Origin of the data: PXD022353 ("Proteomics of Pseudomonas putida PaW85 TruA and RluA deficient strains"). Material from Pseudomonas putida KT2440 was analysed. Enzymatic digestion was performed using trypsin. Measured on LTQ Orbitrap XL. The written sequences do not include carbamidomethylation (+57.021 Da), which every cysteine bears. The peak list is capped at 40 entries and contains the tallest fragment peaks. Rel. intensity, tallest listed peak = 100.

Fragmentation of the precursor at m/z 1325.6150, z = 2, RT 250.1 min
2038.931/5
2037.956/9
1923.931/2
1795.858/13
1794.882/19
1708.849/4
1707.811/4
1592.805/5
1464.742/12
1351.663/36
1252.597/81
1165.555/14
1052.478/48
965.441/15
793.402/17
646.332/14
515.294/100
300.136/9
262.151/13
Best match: MSVFFNESDQLVSLSGDFMPGVSR selected as M+1
Est. probability: 0.90
Close rivals: n/a
Intensity explained: 95%
Order taken from the database: M1-F5, G16-D17, P20-V22, S23-R24
Labelled peaks:
y2	262.151
b3-H2O	300.136
y5	515.294
y6	646.332
y7	793.402
y9	965.441
y10	1052.478
y11	1165.555
y12	1252.597
y13	1351.663
y14	1464.742
y15	1592.805
y16	1707.811
y17	1794.882
y18	1923.931
y19	2037.956